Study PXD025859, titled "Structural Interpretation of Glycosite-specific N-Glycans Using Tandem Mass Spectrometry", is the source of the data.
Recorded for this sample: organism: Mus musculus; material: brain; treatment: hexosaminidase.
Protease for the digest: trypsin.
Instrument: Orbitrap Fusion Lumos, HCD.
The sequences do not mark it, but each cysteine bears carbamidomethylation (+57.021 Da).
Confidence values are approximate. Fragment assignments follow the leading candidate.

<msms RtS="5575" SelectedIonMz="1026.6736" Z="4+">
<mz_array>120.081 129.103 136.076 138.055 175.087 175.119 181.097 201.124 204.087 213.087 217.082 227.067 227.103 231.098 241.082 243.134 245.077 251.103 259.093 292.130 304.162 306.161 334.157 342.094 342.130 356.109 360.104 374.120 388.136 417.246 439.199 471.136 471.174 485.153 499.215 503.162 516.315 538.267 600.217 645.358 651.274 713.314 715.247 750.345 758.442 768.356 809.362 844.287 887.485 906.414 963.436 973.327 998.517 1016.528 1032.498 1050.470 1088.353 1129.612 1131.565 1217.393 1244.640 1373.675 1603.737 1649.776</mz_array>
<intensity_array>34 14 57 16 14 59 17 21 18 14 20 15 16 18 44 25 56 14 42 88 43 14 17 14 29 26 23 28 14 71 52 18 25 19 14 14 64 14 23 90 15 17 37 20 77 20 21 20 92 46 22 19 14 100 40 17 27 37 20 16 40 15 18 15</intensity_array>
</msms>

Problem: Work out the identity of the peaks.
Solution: {"120.081": "immonium F", "136.076": "immonium Y", "175.119": "y(1)", "201.124": "int VT", "213.087": "int TE-18", "217.082": "int ED-28", "227.067": "int ED-18", "227.103": "int EP", "231.098": "int TE", "241.082": "int EE-18", "243.134": "int LE", "245.077": "int ED", "259.093": "int EE", "292.130": "b(2)", "304.162": "y(2)", "342.094": "int EDD-18", "342.130": "int PED", "356.109": "int EDE-18", "360.104": "int EDD", "374.120": "int EDE", "388.136": "int EEE", "417.246": "y(3)", "439.199": "b(3)", "471.174": "int EPED", "503.162": "int EDEE", "516.315": "y(4)", "538.267": "b(4)", "600.217": "int PEDEE", "645.358": "y(5)", "715.247": "int PEDEED", "750.345": "b(6)-18", "758.442": "y(6)", "768.356": "b(6)", "887.485": "y(7)", "998.517": "y(8)-18", "1016.528": "y(8)", "1129.612": "y(9)", "1244.640": "y(10)", "1373.675": "y(11)", "1603.737": "y(13)"}

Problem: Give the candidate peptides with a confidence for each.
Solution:
- YQFVTEPEDEEDEEDEEEEEDDEDLEELEVLER	99%

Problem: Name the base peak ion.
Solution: m/z 1016.528, ion y(8), the last 8 residues (EELEVLER), charge 1+.

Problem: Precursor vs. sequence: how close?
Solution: The error is +7.5 ppm, given a calculated m/z of 1026.6659.

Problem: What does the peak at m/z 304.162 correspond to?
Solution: That's y(2) at m/z 304.162, in other words the last 2 residues (ER), charge 1+.